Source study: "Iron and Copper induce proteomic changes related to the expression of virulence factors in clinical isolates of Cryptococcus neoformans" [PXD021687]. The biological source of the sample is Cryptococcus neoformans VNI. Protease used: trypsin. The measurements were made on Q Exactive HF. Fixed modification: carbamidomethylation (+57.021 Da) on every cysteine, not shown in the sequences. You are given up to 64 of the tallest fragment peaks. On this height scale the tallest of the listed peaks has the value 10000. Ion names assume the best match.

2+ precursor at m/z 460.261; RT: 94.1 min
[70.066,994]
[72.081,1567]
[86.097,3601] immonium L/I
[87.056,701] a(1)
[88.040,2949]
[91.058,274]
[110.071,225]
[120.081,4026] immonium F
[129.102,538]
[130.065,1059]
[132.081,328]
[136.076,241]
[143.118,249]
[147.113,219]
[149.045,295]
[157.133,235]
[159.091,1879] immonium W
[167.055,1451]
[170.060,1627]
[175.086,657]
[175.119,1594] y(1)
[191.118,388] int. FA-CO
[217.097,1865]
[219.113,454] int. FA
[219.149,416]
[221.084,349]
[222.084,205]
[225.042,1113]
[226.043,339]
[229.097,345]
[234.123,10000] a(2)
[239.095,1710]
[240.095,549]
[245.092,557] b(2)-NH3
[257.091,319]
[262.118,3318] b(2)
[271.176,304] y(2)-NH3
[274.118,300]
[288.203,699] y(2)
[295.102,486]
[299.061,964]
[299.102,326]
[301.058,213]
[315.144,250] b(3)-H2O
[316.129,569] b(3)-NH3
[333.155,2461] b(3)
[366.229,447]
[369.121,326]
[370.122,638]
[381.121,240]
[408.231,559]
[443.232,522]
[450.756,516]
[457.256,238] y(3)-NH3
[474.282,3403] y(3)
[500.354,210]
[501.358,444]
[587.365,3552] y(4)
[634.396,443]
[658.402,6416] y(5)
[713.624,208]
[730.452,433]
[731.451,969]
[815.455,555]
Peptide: NFAIWLR, probability 99%
Theoretical neutral mass: 918.5076 Da
Bonds covered: 5 of 6
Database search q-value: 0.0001
Organism: Cryptococcus neoformans
Measured neutral mass: 918.507 Da